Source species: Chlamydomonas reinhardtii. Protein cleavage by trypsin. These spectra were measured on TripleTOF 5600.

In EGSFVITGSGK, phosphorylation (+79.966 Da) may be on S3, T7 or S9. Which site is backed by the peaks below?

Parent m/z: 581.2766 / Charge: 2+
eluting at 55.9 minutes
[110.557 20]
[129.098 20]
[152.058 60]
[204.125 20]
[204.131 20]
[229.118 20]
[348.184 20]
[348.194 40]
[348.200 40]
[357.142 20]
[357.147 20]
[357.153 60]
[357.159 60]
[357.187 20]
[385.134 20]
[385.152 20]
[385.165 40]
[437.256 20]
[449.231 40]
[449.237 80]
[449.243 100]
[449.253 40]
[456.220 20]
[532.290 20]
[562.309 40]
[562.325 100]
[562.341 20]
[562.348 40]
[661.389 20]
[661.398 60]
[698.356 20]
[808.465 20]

Evidence: y5+ at 449.237, y6+ at 562.325 and y7+ at 661.389. Fits S3. Does not fit T7. Putting the modification on S3 matches y4+ at 348.184, y5+ at 449.237 and y6+ at 562.325; putting it on S9 does not. The modification is placed on S3, which gives EGS(+79.97)FVITGSGK.

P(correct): 99%
Ion assignments: 204.13 = y2+ | 348.18 = y4+ | 449.24 = y5+ | 562.33 = y6+ | 661.39 = y7+ | 808.47 = y8+